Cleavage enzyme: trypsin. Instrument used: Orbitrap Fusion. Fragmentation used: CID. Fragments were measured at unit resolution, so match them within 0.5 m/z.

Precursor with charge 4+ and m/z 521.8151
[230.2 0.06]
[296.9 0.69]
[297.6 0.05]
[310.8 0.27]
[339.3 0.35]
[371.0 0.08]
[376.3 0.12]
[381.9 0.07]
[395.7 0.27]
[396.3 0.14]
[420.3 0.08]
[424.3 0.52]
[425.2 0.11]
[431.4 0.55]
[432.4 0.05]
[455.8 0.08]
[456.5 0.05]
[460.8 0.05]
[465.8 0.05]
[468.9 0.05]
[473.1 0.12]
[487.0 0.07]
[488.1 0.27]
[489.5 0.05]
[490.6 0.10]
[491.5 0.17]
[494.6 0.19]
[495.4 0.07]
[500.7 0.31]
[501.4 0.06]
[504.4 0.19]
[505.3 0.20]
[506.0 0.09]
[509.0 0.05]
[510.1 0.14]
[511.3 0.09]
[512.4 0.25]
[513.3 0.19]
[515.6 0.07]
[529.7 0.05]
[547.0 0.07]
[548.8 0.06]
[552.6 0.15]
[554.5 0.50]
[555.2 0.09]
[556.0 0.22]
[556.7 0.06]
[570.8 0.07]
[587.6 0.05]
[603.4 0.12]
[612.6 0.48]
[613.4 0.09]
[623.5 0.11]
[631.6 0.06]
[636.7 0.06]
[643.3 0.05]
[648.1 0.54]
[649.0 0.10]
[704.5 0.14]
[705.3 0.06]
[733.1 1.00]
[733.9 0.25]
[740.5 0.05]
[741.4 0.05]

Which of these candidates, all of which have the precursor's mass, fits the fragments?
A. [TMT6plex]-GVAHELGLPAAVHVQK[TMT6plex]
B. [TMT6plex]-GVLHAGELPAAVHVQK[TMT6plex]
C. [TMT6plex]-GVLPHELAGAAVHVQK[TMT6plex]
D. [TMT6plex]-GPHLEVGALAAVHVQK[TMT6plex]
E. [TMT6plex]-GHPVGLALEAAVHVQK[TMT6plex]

Answer: E

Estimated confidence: near certain
Peak annotations: 310.8 = b(4)^2+ | 339.3 = b(5)^2+ | 371.0 = y(4)^2+ or y(8)^3+ | 376.3 = y(1) | 395.7 = b(6)^2+ | 420.3 = y(5)^2+ | 424.3 = b(2) | 425.2 = b(2) M+1 | 431.4 = b(7)^2+ | 488.1 = b(8)^2+ | 491.5 = y(7)^2+ | 504.4 = y(2) | 552.6 = b(9)^2+ | 554.5 = y(14)^3+ | 556.0 = y(8)^2+ | 603.4 = y(3) | 612.6 = y(9)^2+ | 623.5 = b(11)^2+ | 648.1 = y(10)^2+ | 704.5 = y(11)^2+ | 733.1 = y(12)^2+ | 740.5 = y(4) | 741.4 = b(13)^2+